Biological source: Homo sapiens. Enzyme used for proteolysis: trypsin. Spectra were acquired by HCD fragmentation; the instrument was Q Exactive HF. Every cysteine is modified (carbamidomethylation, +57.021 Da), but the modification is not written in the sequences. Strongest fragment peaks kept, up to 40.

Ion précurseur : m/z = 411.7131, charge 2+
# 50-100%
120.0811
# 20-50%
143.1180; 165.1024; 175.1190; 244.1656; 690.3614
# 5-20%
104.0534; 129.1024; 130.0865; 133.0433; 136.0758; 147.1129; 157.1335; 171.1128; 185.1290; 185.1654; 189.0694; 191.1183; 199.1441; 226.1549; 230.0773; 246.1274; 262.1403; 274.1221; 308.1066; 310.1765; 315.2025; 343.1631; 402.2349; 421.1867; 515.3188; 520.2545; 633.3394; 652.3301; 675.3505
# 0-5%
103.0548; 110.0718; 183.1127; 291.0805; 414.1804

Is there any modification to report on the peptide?
The answer is no.

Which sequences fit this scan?
FCLSAPK
Probability: 0.99
Runners-up: none close

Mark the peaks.
147.1129 y1, 244.1656 y2, 315.2025 y3, 402.2349 y4, 515.3188 y5, 675.3505 y6, 308.1066 b2, 421.1867 b3, 129.1024 y1-H2O, 130.0865 y1-NH3, 226.1549 y2-H2O, 246.1274 internal-CL-CO, 274.1221 internal-CL, 120.0811 imm(F), 133.0433 imm(C(cam))

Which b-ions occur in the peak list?
b2 and b3.